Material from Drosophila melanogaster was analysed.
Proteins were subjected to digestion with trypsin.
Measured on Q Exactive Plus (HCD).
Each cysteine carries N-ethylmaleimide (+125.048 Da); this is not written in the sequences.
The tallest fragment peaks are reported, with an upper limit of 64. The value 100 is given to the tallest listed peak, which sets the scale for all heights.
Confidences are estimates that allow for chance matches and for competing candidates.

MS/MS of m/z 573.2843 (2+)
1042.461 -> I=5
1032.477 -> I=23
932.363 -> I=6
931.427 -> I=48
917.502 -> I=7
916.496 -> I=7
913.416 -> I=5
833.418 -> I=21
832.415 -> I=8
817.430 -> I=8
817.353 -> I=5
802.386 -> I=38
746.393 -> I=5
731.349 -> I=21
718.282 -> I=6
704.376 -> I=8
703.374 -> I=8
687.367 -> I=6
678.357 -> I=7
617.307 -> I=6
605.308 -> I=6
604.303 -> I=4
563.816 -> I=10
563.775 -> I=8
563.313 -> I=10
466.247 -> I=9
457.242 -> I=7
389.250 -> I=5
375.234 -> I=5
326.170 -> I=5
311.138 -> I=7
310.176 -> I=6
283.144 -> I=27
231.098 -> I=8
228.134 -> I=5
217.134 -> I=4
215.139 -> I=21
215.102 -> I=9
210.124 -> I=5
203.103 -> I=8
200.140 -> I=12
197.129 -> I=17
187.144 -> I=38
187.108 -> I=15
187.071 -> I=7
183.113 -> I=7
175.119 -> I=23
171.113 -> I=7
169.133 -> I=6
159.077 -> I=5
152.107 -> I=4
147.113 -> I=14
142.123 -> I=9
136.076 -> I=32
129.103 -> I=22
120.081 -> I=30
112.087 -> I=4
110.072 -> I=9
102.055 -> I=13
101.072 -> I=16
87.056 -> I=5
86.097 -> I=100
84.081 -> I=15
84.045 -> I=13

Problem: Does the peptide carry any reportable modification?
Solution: No.

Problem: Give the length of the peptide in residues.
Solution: The peptide has 9 residues.

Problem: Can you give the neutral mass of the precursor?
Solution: Result 1144.554 Da; calc: (m/z − 1.00728) × 2.

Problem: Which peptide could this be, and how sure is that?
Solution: LTEANCTIR, probability 0.99

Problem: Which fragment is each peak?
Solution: 86.097 is immonium L/I | 931.427 is y7+ | 802.386 is y6+ | 187.144 is a2+ | 175.119 is y1+ | 1032.477 is y8+ | 215.139 is b2+ | 731.349 is y5+ | 197.129 is b2-H2O+ | 84.045 is immonium E-H2O | 102.055 is immonium E | 231.098 is internal TE | 203.103 is internal TE-CO | 617.307 is y4+ | 326.170 is b3-H2O+ | 913.416 is y7-H2O+ | 87.056 is immonium N | 389.250 is y3+ | 112.087 is immonium R-NH3

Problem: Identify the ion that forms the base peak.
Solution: At m/z 86.097: immonium L/I, corresponding to the immonium ion of leucine or isoleucine.